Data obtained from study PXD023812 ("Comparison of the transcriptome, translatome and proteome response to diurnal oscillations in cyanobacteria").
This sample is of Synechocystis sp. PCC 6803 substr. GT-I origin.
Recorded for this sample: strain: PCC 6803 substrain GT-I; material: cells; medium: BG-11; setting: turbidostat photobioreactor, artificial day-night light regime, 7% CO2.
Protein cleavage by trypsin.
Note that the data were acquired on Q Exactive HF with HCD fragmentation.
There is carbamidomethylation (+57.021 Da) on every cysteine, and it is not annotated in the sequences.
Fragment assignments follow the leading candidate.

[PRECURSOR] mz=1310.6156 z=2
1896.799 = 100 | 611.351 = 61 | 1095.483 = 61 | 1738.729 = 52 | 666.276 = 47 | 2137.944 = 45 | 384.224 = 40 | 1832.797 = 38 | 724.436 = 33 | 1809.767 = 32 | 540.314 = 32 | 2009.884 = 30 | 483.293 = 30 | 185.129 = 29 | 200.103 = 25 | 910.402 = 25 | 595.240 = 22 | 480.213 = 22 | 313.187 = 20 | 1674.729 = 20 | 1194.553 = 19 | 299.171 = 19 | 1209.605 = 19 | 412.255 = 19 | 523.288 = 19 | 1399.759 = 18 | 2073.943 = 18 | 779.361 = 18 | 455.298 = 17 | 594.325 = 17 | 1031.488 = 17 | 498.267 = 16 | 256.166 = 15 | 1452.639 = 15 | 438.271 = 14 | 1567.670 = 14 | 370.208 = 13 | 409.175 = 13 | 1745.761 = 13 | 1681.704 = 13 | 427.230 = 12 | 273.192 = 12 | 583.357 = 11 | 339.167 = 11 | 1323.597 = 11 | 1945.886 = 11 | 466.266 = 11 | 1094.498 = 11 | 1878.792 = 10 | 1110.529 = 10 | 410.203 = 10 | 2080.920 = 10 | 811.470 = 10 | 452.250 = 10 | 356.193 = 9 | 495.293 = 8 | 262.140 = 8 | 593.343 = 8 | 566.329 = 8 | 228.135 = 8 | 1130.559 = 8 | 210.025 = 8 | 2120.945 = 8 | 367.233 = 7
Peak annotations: y2 262.140; y3 409.175; y4 480.213; y5 595.240; y6 666.276; y7 779.361; y8 910.402; y10 1095.483; y11 1194.553; y12 1323.597; y13 1452.639; y14 1567.670; y15 1681.704; y16 1738.729; y17 1809.767; y18 1896.799; y19 2009.884; y20 2080.920; y21 2137.944; b2 185.129; b3 256.166; b4 384.224; b5 483.293; b6 540.314; b7 611.351; b8 724.436; b9 811.470; y10-CH4SO 1031.488; y11-CH4SO 1130.559; y16-CH4SO 1674.729; y17-CH4SO 1745.761; y18-CH4SO 1832.797; y18-H2O 1878.792; y19-CH4SO 1945.886; y21-CH4SO 2073.943; b5-NH3 466.266; b6-NH3 523.288; b7-H2O 593.343; b7-NH3 594.325; a5 455.298; a7 583.357; int. AQ 200.103; int. QV 228.135; int. AQV 299.171; int. IAQ 313.187; int. AQVG 356.193; int. IAQV 412.255
Assignment: AIAQVGAISAGNDEEVGQMIAN(+0.98)AM(+15.99)DK
Posterior probability: 99%
Precursor mass error: +0.4 ppm | Matched intensity: 85% | Bonds covered: 22 of 25 | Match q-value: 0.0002 | Neutral mass: 2619.217 Da